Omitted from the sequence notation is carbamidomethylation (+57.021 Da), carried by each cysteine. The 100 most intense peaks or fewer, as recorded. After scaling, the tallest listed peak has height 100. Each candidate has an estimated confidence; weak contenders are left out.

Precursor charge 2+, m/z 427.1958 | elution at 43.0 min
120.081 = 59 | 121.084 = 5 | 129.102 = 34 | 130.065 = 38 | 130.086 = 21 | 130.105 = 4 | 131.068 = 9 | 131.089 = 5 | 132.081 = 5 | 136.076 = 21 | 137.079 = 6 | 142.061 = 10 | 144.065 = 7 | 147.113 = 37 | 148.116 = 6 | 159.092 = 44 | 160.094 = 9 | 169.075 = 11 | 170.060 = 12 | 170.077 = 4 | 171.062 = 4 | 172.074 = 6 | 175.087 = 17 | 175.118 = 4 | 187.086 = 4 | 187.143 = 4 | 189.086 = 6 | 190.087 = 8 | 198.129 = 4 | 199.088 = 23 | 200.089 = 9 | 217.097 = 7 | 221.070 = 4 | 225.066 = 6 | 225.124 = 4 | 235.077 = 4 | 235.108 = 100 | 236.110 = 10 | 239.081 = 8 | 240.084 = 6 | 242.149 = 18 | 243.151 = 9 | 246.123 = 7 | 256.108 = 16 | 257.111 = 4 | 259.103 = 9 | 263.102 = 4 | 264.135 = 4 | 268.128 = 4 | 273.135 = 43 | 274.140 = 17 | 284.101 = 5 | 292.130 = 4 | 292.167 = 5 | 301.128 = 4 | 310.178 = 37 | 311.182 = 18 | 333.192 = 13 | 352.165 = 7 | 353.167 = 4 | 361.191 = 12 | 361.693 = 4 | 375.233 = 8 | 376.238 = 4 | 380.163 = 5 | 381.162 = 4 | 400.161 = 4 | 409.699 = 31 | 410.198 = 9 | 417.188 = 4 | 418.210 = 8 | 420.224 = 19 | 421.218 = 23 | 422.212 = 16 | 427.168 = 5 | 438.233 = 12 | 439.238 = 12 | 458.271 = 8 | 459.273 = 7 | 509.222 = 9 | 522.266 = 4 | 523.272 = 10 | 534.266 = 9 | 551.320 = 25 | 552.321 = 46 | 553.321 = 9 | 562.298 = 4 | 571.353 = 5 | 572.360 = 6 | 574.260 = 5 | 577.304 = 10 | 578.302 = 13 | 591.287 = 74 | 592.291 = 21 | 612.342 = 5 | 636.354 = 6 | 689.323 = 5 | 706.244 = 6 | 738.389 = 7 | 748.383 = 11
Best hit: DFGNSWK
Match probability: 98%
Formula: C39H52N10O12; Theoretical neutral mass: 852.3766 Da; Intensity explained: 38%; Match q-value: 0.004; Termini: one end was not made by the enzyme; Order not fixed by the main ion series: D1-F2
Ion assignments:
m/z 120.08: imm F
m/z 121.08: imm F iso1
m/z 129.10: y1-H2O
m/z 130.09: y1-NH3
m/z 130.11: y1-H2O iso1
m/z 131.09: y1-NH3 iso1
m/z 147.11: y1
m/z 148.12: y1 iso1
m/z 159.09: imm W
m/z 160.09: imm W iso1
m/z 235.11: a2
m/z 236.11: a2 iso1
m/z 259.10: int GNS
m/z 263.10: b2
m/z 292.13: a3
m/z 333.19: y2
m/z 420.22: y3
m/z 534.27: y4
m/z 574.26: y5-NH3
m/z 591.29: y5
m/z 592.29: y5 iso1

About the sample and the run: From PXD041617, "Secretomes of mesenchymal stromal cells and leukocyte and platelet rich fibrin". This one is from Homo sapiens. Experimental condition: material: L-PRF conditioned medium; extract: conditioned medium, 3 kDa ultrafiltration. Protein cleavage by trypsin. Fragmentation by HCD; spectra measured on LTQ Orbitrap Elite.